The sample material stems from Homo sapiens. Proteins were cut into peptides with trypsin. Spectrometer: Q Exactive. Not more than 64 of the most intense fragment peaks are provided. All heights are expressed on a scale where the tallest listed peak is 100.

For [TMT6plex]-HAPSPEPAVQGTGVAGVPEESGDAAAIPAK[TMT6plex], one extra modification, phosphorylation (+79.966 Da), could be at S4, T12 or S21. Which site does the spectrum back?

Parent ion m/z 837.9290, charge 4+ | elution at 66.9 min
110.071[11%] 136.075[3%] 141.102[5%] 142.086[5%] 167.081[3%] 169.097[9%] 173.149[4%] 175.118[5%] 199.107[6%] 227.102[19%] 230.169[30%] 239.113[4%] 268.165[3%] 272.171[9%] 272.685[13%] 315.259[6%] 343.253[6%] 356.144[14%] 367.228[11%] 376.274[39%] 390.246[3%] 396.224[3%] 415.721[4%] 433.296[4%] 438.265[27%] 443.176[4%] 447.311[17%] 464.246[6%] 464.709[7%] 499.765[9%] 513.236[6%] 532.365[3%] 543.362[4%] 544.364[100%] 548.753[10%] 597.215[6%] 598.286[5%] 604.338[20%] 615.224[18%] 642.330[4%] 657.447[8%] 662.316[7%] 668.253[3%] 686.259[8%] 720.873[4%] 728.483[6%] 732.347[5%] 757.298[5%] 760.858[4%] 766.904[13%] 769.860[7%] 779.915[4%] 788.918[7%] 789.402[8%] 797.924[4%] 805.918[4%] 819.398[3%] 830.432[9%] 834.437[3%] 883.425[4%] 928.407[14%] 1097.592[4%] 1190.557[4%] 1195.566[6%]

S4 fits b6++ at 464.709, b8++ at 548.753 and b6 at 928.407; the alternative, T12, fails to. Putting the modification on S4 matches b6++ at 464.709, b8++ at 548.753 and b6 at 928.407; putting it on S21 does not. The modification is located at S4, i.e. [TMT6plex]-HAPS[Phospho]PEPAVQGTGVAGVPEESGDAAAIPAK[TMT6plex].

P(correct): 99%
Fragment assignments: y1 376.274 | y2 447.311 | y3 544.364 | y3++ 272.685 | y4 657.447 | y5 728.483 | b1 367.228 | b2 438.265 | b3++ 268.165 | b6 928.407 | b6++ 464.709 | b7++ 513.236 | b8++ 548.753 | b9 1195.566 | b9++ 598.286 | b10++ 662.316 | b13++ 769.860 | b14++ 819.398 | b16++ 883.425 | b4-H3PO4 604.338 | b6-H3PO4 830.432 | b6-H3PO4++ 415.721 | b7-H3PO4++ 464.246 | b8-H3PO4++ 499.765 | b9-H3PO4 1097.592 | b12-H2O++ 732.347 | b13-H3PO4++ 720.873 | b13-H2O++ 760.858 | b15-H3PO4++ 805.918 | b16-H3PO4++ 834.437 | internal AP-CO 141.102 | internal AP 169.097 | internal PE-CO 199.107 | internal PE 227.102 | internal PEE 356.144 | internal PAVQ 396.224 | internal PEES 443.176 | internal PEESGD 615.224 | Imm-H 110.071 | tag ion 230.169